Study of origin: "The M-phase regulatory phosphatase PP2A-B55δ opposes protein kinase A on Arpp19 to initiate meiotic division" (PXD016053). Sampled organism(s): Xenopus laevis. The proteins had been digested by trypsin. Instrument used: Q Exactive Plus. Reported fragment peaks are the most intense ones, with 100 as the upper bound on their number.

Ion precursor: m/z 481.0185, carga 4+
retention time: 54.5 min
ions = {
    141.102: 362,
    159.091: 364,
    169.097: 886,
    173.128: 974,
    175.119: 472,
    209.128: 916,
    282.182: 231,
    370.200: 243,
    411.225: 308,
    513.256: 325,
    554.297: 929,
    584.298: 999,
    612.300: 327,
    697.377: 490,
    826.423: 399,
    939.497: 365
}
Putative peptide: ISSVQSIVPALEIANSHR (0.90)
Formula: C83H141N25O27
Monoisotopic mass: 1920.0429 Da
Precursor error: +1.0 ppm
Explained intensity: 78%
Bond coverage: 7 of 17
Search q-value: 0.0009
Measured neutral mass: 1920.045 Da
Order taken from the database: I1-V8, P9-A10, N15-H17
Interpreted peaks: 584.298 (y5+); 173.128 (a2+); 554.297 (y10++); 169.097 (internal-PA); 697.377 (y6+); 175.119 (y1+); 826.423 (y7+); 939.497 (y8+); 141.102 (internal-PA-CO); 513.256 (y4+); 411.225 (internal-PALE); 282.182 (internal-PAL)